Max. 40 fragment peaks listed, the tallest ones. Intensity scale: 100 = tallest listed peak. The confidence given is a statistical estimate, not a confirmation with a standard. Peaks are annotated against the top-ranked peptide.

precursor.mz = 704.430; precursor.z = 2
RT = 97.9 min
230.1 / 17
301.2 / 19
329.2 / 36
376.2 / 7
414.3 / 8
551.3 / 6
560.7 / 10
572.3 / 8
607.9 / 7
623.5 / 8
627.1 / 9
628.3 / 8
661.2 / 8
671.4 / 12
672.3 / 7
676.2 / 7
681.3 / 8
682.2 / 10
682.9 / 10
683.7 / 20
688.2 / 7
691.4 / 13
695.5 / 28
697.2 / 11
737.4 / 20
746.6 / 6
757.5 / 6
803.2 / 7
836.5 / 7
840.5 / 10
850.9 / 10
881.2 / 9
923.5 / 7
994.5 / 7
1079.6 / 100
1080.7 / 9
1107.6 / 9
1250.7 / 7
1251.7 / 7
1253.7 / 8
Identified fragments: 737.4 (y7); 836.5 (y8); 923.5 (y9); 994.5 (y10); 1107.6 (y11); 301.2 (b1); 414.3 (b2); 572.3 (b4); 671.4 (b5); 695.5 (precursor-H2O²⁺); 672.3 (b5 iso1)
Sequence: [TMT6plex]-ALASVPSPALPR, highly likely
Modified residues: a TMT 6/10/11-plex tag on the N-terminus; Molecular formula: C61[13C]4H111N16[15N]O17; Calculated mass: 1406.8448 Da; Intensity explained: 26%; Bond coverage: 5 of 11; Protein match: Mitogen-activated protein kinase-binding protein 1 (MAPKBP1, O60336); Protein positions: 813-824

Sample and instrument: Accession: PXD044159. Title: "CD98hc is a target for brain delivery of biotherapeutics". The sample was prepared from Homo sapiens. Digestion enzyme: trypsin. Setup: Orbitrap Fusion, CID. Low-resolution MS/MS; allow 0.5 m/z on fragment masses.